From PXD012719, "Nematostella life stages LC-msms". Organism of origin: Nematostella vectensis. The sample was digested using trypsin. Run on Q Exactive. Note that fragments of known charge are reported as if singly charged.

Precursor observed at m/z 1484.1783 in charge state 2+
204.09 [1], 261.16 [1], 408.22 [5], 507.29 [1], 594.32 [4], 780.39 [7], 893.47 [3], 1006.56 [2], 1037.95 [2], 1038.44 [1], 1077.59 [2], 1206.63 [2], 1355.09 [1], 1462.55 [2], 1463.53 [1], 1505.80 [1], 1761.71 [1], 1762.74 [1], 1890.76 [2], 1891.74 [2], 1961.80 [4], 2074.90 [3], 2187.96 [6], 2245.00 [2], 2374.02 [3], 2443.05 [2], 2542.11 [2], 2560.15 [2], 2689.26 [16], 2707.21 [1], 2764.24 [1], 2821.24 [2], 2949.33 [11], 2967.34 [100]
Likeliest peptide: YDHEQEEEMRDWIEALLGESVFGGK
Confidence: confident
Molecular formula: C130H191N33O45S
Monoisotopic mass: 2966.3393 Da
Precursor error: +0.9 ppm
Protein match: Calponin-homology (CH) domain-containing protein (NEMVEDRAFT_v1g203296, A7RWQ9)
Position in protein: 22-46
Precursor neutral mass: 2966.342 Da
Residues whose order the peaks leave open: Y1-D2, H3-D11, W12-I13
Annotated peaks: 261.16 (y_3), 408.22 (y_4), 507.29 (y_5), 594.32 (y_6), 780.39 (y_8), 893.47 (y_9), 1006.56 (y_10), 1037.95 (b_16 2+), 1077.59 (y_11), 1206.63 (y_12), 1462.55 (b_11), 1505.80 (y_14), 1761.71 (b_13), 1890.76 (b_14), 1961.80 (b_15), 2074.90 (b_16), 2187.96 (b_17), 2245.00 (b_18), 2374.02 (b_19), 2443.05 (b_20-H2O), 2542.11 (b_21-H2O), 2560.15 (b_21), 2689.26 (y_23), 2707.21 (b_22), 2764.24 (b_23), 2821.24 (b_24), 2967.34 (prec)